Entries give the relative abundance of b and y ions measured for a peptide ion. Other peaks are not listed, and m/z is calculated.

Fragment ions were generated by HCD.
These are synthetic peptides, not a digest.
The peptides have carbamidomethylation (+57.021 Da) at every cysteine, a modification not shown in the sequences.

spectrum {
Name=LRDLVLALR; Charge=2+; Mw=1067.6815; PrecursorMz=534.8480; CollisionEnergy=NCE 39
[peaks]
175.119 (1.000) <y1>
270.192 (0.060) <b2>
288.203 (0.220) <y2>
359.240 (0.100) <y3>
385.219 (0.140) <b3>
472.324 (0.220) <y4>
478.306 (0.120) <y8++>
571.393 (0.130) <y5>
597.372 (0.170) <b5>
684.477 (0.230) <y6>
710.456 (0.220) <b6>
781.493 (0.440) <b7>
799.504 (0.500) <y7>
894.577 (0.190) <b8>
}

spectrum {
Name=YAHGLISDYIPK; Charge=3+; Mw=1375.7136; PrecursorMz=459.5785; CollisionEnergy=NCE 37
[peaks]
147.113 (0.140) <y1>
244.166 (1.000) <y2>
357.250 (0.070) <y3>
372.167 (0.110) <b3>
429.188 (0.230) <b4>
520.313 (0.050) <y4>
542.272 (0.240) <b5>
635.340 (0.030) <y5>
655.356 (0.030) <b6>
722.372 (0.050) <y6>
857.415 (0.020) <b8>
}

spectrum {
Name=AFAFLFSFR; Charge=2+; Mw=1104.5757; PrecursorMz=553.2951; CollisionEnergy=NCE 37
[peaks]
175.119 (0.320) <y1>
219.113 (0.900) <b2>
290.150 (0.320) <b3>
409.219 (0.230) <y3>
556.288 (0.610) <y4>
669.372 (0.680) <y5>
816.440 (0.620) <y6>
887.477 (1.000) <y7>
}

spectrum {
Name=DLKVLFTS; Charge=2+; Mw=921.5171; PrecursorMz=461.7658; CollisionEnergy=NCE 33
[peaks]
106.050 (1.000) <y1>
207.098 (0.890) <y2>
229.118 (0.160) <b2>
354.166 (0.040) <y3>
357.213 (0.220) <b3>
456.282 (0.590) <b4>
569.366 (0.730) <b5>
694.413 (0.200) <y6>
716.434 (0.530) <b6>
817.482 (0.060) <b7>
}

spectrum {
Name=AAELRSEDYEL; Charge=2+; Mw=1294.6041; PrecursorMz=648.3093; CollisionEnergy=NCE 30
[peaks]
132.102 (0.310) <y1>
143.081 (0.200) <b2>
261.145 (0.080) <y2>
272.124 (0.130) <b3>
424.208 (0.030) <y3>
436.709 (0.100) <b8++>
518.241 (0.040) <b9++>
541.309 (0.070) <b5>
582.762 (0.050) <b10++>
628.341 (0.050) <b6>
757.384 (0.130) <b7>
872.411 (1.000) <b8>
911.411 (0.060) <y7>
1024.495 (0.070) <y8>
1035.474 (0.890) <b9>
1153.537 (0.100) <y9>
1164.517 (0.570) <b10>
}

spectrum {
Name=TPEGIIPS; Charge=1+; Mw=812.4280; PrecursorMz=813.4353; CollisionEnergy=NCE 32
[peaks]
199.108 (0.110) <b2>
203.103 (0.180) <y2>
316.187 (0.070) <y3>
328.150 (0.080) <b3>
385.172 (0.450) <b4>
498.256 (1.000) <b5>
611.340 (0.420) <b6>
}

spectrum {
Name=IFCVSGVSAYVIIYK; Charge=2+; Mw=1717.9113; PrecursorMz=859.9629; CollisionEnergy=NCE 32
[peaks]
147.113 (0.110) <y1>
261.160 (0.460) <b2>
310.176 (0.310) <y2>
421.190 (0.840) <b3>
423.260 (0.240) <y3>
520.259 (0.050) <b4>
536.344 (0.330) <y4>
607.291 (0.020) <b5>
635.413 (0.140) <y5>
763.381 (0.060) <b7>
798.476 (0.130) <y6>
869.513 (0.110) <y7>
956.545 (0.550) <y8>
1055.614 (0.110) <y9>
1112.635 (0.370) <y10>
1199.667 (1.000) <y11>
1298.735 (0.300) <y12>
1458.766 (0.130) <y13>
}

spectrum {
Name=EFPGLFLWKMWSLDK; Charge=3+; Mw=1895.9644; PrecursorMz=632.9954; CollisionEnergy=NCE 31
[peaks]
147.113 (0.124) <y1>
262.140 (0.124) <y2>
277.118 (0.113) <b2>
375.224 (0.052) <y3>
390.191 (0.021) <y6++>
454.239 (0.052) <y7++>
462.256 (0.134) <y4>
547.279 (0.072) <y8++>
603.821 (0.072) <y9++>
648.335 (0.165) <y5>
677.355 (0.227) <y10++>
733.897 (0.113) <y11++>
762.408 (0.422) <y12++>
779.376 (0.278) <y6>
810.934 (1.000) <y13++>
907.471 (0.175) <y7>
1093.550 (0.206) <y8>
1206.634 (0.082) <y9>
1353.702 (0.041) <y10>
}

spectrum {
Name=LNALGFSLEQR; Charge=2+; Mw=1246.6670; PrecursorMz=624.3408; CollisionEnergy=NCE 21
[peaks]
175.119 (0.040) <y1>
228.134 (0.350) <b2>
299.171 (0.690) <b3>
303.178 (0.070) <y2>
412.255 (0.250) <b4>
432.220 (0.110) <y3>
469.277 (0.070) <b5>
475.259 (0.030) <y8++>
510.777 (0.100) <y9++>
545.304 (0.080) <y4>
567.799 (0.060) <y10++>
616.345 (0.120) <b6>
632.336 (0.330) <y5>
703.377 (0.020) <b7>
779.405 (0.210) <y6>
816.461 (0.020) <b8>
836.426 (1.000) <y7>
945.504 (0.010) <b9>
949.510 (0.280) <y8>
1020.547 (0.250) <y9>
1073.563 (0.010) <b10>
1134.590 (0.030) <y10>
}

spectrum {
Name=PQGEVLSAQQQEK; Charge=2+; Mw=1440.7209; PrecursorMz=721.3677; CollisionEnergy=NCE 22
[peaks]
147.113 (0.100) <y1>
226.119 (0.800) <b2>
276.155 (0.100) <y2>
283.140 (0.090) <b3>
404.214 (0.100) <y3>
412.183 (0.370) <b4>
511.251 (0.410) <b5>
532.273 (0.140) <y4>
624.335 (0.530) <b6>
660.331 (0.210) <y5>
672.841 (0.250) <y12++>
711.367 (0.130) <b7>
731.368 (0.280) <y6>
782.404 (0.100) <b8>
818.400 (0.850) <y7>
910.463 (0.090) <b9>
931.484 (0.720) <y8>
1030.553 (0.420) <y9>
1038.521 (0.060) <b10>
1159.595 (0.090) <y10>
1166.580 (0.060) <b11>
1216.617 (1.000) <y11>
1295.623 (0.100) <b12>
1344.675 (0.030) <y12>
}

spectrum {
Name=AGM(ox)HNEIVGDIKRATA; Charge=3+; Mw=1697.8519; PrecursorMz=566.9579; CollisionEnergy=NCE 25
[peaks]
129.066 (0.020) <b2>
191.103 (0.020) <y2>
273.672 (0.050) <y5++>
276.101 (0.070) <b3>
328.626 (0.080) <b6++>
330.214 (1.000) <y6++>
385.169 (0.170) <b7++>
387.727 (0.090) <y7++>
413.160 (0.070) <b4>
416.238 (0.340) <y8++>
418.241 (0.070) <y4>
434.703 (0.080) <b8++>
463.213 (0.020) <b9++>
465.772 (0.270) <y9++>
520.727 (0.100) <b10++>
527.203 (0.030) <b5>
586.835 (0.090) <y11++>
643.857 (0.250) <y12++>
656.246 (0.160) <b6>
659.420 (0.080) <y6>
712.386 (0.460) <y13++>
769.330 (0.290) <b7>
774.447 (0.080) <y7>
785.904 (0.030) <y14++>
805.409 (0.020) <b15++>
814.415 (0.040) <y15++>
831.468 (0.370) <y8>
868.398 (0.080) <b8>
925.420 (0.020) <b9>
930.537 (0.110) <y9>
1040.447 (0.190) <b10>
1153.531 (0.020) <b11>
}